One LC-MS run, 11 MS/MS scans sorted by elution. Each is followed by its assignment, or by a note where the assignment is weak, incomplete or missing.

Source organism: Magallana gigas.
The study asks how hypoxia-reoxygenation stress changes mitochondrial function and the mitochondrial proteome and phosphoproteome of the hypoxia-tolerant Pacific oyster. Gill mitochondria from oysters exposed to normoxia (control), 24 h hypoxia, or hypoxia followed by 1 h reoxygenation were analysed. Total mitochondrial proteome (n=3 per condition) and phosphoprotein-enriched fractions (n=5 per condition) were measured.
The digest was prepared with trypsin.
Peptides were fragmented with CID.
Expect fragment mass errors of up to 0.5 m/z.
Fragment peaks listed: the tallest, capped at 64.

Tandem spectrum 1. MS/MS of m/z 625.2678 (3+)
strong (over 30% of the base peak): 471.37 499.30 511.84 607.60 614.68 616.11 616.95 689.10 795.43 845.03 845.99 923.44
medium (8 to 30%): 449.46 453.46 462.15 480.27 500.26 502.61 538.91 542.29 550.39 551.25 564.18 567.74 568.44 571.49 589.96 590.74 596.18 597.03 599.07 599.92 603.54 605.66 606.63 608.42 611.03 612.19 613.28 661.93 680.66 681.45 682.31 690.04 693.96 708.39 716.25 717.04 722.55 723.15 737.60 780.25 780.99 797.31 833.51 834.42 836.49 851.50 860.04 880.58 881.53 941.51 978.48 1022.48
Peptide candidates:
* LAEQ(+0.98)AERYDDMADAM(+15.99)K [50%]
* LAEQAERYDDMADAM(+15.99)K selected as M+1 [45%]
Taxon: Magallana gigas
Peaks accounted for (first sequence): {"y(4)": 480.27, "y(5)": 551.25, "y(7)": 797.31, "y(10)++": 616.11, "y(12)++": 716.25, "y(13)++": 780.99}

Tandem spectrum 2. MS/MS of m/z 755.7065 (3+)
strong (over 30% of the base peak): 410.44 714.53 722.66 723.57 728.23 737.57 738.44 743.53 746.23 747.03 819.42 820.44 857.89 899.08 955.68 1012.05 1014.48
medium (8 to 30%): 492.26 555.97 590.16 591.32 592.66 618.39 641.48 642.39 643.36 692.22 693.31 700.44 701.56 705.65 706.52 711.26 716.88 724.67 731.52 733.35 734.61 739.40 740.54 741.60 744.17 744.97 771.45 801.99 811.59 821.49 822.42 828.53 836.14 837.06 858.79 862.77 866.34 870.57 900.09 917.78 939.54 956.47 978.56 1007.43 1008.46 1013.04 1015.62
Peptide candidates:
* Q(+0.98)LIIGVNKM(+15.99)DSTEPPYSEAR [75%]
* QLIIGVN(+0.98)KM(+15.99)DSTEPPYSEAR [10%]
Peaks accounted for (first sequence): {"y(7)": 819.42, "y(7)++": 410.44, "y(15)++": 870.57, "y(16)++": 899.08, "y(17)++": 955.68, "y(18)++": 1012.05, "b(9)": 1014.48, "y(7) isotope": 820.44, "b(9) isotope": 1015.62}

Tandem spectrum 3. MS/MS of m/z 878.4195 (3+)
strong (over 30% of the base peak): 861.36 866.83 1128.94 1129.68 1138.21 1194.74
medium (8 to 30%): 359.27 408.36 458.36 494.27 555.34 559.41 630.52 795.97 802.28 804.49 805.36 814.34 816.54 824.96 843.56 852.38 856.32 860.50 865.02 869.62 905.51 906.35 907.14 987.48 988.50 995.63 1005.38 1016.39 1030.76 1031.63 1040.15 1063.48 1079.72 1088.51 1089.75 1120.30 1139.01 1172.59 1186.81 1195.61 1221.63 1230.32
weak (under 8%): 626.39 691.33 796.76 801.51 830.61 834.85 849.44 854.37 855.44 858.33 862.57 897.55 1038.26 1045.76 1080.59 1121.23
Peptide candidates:
* LVQDVANNTNEEAGDGTTC(+71.04)ATVLAR [40%]
Peaks accounted for: {"y(3)": 359.27, "y(4)": 458.36, "y(5)": 559.41, "y(6)": 630.52, "y(7)": 804.49, "y(8)": 905.51, "y(10)": 1063.48, "y(20)++": 1040.15, "b(5)": 555.34, "b(6)": 626.39, "b(8)": 854.37, "b(16)++": 814.34, "b(17)++": 865.02, "b(20)++": 1038.26, "b(21)++": 1088.51, "b(22)++": 1138.21, "b(23)++": 1194.74, "b(24)++": 1230.32, "y(19)-H2O++": 995.63, "b(21)-H2O++": 1079.72, "b(22)-H2O++": 1128.94, "y(7) isotope": 805.36, "y(8) isotope": 906.35}

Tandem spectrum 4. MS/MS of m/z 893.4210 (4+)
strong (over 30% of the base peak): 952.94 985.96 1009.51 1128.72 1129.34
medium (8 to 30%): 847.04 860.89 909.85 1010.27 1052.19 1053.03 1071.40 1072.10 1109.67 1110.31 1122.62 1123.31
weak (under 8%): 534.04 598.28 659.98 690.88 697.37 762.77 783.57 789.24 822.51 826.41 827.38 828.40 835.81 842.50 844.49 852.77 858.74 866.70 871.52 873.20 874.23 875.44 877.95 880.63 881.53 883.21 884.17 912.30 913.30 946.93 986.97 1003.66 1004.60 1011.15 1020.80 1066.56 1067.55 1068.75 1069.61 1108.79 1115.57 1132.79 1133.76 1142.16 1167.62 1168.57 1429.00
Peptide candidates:
* SVGDGEAVEFDVVEGEKGNEAANVTGPEGAHVQGSK selected as M+1 [80%]
* SVGDGEAVEFDVVEGEKGN(+0.98)EAANVTGPEGAHVQGSK [5%]
Peaks accounted for (first sequence): {"y(10)": 1009.51, "y(11)": 1066.56, "y(12)": 1167.62, "y(26)+++": 860.89, "y(27)+++": 909.85, "y(28)+++": 952.94, "y(29)+++": 985.96, "y(32)+++": 1071.40, "y(33)+++": 1109.67, "y(34)+++": 1128.72, "b(9)": 844.49, "y(34)-H2O+++": 1122.62, "b(7)-H2O": 598.28, "b(8)-H2O": 697.37, "y(11) isotope": 1067.55, "y(12) isotope": 1168.57}

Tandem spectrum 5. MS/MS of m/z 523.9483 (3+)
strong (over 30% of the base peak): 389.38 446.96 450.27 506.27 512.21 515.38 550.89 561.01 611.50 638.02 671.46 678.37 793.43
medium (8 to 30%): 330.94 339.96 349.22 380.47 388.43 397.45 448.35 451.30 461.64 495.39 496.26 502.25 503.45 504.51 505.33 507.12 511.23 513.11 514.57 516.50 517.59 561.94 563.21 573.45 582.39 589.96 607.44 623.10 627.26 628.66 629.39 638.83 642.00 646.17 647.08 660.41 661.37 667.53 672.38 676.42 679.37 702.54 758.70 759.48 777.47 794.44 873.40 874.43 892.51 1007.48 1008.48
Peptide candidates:
* VPVPDVSVVDLTC(+71.04)R [75%]
Peaks accounted for: {"y(2)": 349.22, "y(3)": 450.27, "y(4)": 563.21, "y(5)": 678.37, "y(6)": 777.47, "y(6)++": 389.38, "y(11)++": 638.02, "b(6)": 607.44, "b(8)": 793.43, "b(8)++": 397.45, "b(9)": 892.51, "b(9)++": 446.96, "b(10)": 1007.48, "b(10)++": 504.51, "b(11)++": 561.01, "b(12)++": 611.50, "y(3) isotope": 451.30, "y(5) isotope": 679.37, "b(8) isotope": 794.44, "b(10) isotope": 1008.48}

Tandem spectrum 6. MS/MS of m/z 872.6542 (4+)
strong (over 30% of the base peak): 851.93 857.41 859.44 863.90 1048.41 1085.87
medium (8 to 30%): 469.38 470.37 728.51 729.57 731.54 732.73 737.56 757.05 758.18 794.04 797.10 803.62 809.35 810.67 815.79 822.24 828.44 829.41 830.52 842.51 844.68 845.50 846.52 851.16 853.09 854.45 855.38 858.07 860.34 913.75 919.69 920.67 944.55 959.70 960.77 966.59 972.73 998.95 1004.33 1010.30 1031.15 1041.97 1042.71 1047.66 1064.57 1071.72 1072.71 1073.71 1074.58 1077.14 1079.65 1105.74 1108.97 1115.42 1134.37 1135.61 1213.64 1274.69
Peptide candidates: unassigned

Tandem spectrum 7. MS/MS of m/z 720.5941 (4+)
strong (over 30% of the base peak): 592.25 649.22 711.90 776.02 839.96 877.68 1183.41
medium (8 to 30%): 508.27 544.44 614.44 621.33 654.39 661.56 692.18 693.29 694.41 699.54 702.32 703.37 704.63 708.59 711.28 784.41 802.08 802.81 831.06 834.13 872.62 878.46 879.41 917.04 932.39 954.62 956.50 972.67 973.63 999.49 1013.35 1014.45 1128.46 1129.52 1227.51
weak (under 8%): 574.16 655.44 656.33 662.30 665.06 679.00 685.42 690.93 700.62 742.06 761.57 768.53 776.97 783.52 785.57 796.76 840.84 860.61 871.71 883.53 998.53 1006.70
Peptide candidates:
* TMLITHM(+15.99)QDLQEVTQEVHYENFR selected as M+1 [30%]
* TM(+15.99)LITHMQDLQEVTQEVHYENFR selected as M+1 [15%]
Peaks accounted for (first sequence): {"y(12)++": 776.02, "y(13)++": 839.96, "b(9)++": 544.44, "b(11)++": 665.06, "b(17)-H2O++": 998.53, "y(11)++ or y(5)-NH3": 711.28}

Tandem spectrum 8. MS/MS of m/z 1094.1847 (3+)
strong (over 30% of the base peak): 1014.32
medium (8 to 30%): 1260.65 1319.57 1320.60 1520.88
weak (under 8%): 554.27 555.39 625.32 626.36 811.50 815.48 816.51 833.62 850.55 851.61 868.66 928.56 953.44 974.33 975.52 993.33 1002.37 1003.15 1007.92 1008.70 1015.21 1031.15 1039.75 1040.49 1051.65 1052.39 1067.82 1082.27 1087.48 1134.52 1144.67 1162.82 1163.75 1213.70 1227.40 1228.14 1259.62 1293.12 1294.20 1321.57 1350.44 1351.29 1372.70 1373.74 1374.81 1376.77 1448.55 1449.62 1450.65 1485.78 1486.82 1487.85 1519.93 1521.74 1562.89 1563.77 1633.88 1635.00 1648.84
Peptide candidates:
* AGLPNEDMEFVQFHPTGIYGAGC(+71.04)LITEGSR [35%]
Peaks accounted for: {"y(11)": 1134.52, "y(16)++": 833.62, "y(19)++": 1039.75, "y(21)++": 1162.82, "b(10)-NH3": 1087.48}

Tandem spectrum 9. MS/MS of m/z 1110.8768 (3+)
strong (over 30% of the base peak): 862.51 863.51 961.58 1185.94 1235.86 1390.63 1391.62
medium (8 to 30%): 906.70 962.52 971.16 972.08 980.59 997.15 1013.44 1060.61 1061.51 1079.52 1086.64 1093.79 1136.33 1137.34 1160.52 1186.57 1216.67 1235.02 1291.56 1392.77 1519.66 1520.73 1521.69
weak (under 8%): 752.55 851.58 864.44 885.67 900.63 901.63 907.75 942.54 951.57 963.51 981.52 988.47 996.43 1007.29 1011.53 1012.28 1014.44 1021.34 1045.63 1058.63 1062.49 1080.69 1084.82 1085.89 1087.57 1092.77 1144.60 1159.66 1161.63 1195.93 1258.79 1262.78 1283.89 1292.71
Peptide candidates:
* ELQD(+14.02)PNC(+57.02)AAFMVEPIQGEAGVVVPQEGYLR [20%]
* E(+14.02)LQDPNC(+57.02)AAFMVEPIQGEAGVVVPQEGYLR [15%]
Peaks accounted for (first sequence): {"y(7)": 862.51, "y(8)": 961.58, "y(9)": 1060.61, "y(11)": 1216.67, "y(17)++": 906.70, "y(18)++": 971.16, "b(8)": 942.54, "b(9)": 1013.44, "b(10)": 1160.52, "b(11)": 1291.56, "b(12)": 1390.63, "b(13)": 1519.66, "b(21)++": 1136.33, "b(22)++": 1185.94, "b(23)++": 1235.02, "b(9)-NH3": 996.43, "y(7) isotope": 863.51, "y(8) isotope": 962.52, "b(9) isotope": 1014.44, "y(9) isotope": 1061.51, "b(10) isotope": 1161.63, "b(11) isotope": 1292.71, "b(12) isotope": 1391.62, "b(13) isotope": 1520.73}

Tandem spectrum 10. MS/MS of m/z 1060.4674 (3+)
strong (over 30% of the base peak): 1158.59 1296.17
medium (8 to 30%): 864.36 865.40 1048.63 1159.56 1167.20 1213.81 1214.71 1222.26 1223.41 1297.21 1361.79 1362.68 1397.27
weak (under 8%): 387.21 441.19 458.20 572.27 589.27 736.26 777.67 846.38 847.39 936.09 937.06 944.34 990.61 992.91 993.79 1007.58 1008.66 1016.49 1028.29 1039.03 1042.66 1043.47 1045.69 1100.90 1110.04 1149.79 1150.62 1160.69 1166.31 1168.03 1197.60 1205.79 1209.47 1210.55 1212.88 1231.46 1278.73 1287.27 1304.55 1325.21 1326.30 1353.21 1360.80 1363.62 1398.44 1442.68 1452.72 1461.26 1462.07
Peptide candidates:
* C(+57.02)PEAMFQPSFLGMESSGIHETSYN(+0.98)SIMK [75%]
Peaks accounted for: {"y(18)++": 992.91, "y(21)++": 1158.59, "y(23)++": 1296.17, "y(24)++": 1361.79, "y(25)++": 1397.27, "b(3)": 387.21, "b(4)": 458.20, "b(5)": 589.27, "b(6)": 736.26, "b(7)": 864.36, "b(9)": 1048.63, "y(22)-H2O++": 1213.81, "b(7)-H2O": 846.38, "b(7)-NH3": 847.39}

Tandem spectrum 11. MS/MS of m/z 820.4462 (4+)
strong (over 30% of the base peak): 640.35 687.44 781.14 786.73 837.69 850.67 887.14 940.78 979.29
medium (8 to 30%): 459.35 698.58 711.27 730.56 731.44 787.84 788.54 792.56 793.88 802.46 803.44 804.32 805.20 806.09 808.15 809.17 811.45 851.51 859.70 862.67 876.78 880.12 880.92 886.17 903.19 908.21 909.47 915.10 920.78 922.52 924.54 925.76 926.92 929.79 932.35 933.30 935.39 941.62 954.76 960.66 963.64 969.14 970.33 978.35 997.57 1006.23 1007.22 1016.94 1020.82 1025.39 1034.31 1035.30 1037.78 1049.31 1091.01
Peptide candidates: none found